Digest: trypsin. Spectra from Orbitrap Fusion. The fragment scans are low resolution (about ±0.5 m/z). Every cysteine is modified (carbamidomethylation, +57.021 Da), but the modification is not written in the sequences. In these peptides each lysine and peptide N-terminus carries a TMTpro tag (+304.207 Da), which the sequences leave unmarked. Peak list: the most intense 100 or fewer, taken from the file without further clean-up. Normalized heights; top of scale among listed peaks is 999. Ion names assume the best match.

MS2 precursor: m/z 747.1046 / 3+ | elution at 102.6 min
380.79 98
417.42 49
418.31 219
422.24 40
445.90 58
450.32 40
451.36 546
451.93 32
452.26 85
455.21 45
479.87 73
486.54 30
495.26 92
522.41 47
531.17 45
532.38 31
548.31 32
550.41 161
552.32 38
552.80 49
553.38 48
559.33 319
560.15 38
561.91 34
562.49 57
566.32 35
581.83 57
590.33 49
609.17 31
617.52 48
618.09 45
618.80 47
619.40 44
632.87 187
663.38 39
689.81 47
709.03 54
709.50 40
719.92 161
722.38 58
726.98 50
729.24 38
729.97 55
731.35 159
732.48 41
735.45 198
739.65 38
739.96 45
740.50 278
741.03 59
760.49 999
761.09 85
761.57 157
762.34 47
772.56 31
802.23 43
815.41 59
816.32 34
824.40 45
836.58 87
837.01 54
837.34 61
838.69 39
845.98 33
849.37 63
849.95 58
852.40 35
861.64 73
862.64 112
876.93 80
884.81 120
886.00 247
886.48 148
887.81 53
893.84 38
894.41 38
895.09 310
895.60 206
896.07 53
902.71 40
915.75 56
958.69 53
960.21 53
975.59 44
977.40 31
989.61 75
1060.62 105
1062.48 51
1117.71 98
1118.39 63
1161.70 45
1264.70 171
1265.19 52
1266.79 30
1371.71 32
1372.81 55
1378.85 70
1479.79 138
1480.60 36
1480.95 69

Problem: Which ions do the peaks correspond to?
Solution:
ion	m/z
y1 +K	451.36
y2 +V	550.41
y4 +PL	760.49
y4²⁺	380.79
y5 +T	861.64
y6 +N	975.59
y7²⁺ +F	561.91
y8²⁺ +G	590.33
b1 +I	418.31
b6	989.61
b6²⁺	495.26
b7 +A	1060.62
b8 +G	1117.71
b8²⁺	559.33
b9 +F	1264.70
b9²⁺	632.87
b10 +N	1378.85
b11 +T	1479.79
b14²⁺ +PLV	895.09
b11-H2O²⁺	731.35
b13-H2O²⁺	836.58
b14-H2O²⁺	886.00
b11 13C	1480.60

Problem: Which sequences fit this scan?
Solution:
- IPLDM(+15.99)VAGFNTPLVK - 99%

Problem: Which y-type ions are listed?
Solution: y1, y2, y4, y5, y6, y7 and y8.